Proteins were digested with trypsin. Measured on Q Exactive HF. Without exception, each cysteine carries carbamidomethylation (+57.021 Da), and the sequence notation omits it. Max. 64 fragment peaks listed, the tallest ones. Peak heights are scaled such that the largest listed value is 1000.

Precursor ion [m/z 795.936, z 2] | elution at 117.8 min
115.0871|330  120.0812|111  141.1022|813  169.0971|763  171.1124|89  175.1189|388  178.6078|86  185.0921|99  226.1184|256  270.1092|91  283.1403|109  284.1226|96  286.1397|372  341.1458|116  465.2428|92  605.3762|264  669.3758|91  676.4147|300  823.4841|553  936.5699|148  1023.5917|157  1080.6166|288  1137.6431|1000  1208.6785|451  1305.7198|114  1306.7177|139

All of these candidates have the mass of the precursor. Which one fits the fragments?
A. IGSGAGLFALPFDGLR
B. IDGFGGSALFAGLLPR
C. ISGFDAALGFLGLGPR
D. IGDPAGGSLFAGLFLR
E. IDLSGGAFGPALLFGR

Chosen: D (IGDPAGGSLFAGLFLR).

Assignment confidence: 0.99
Matched peaks:
F immonium	120.0812
int. PA-CO	141.1022
int. PA	169.0971
b_2	171.1124
y_1	175.1189
int. PAG	226.1184
int. GDP	270.1092
int. PAGG	283.1403
int. DPA	284.1226
b_3	286.1397
int. GDPA	341.1458
y_5	605.3762
y_6	676.4147
y_7	823.4841
y_8	936.5699
y_9	1023.5917
y_10	1080.6166
y_11	1137.6431
y_12	1208.6785
y_13	1305.7198
y_13 iso1	1306.7177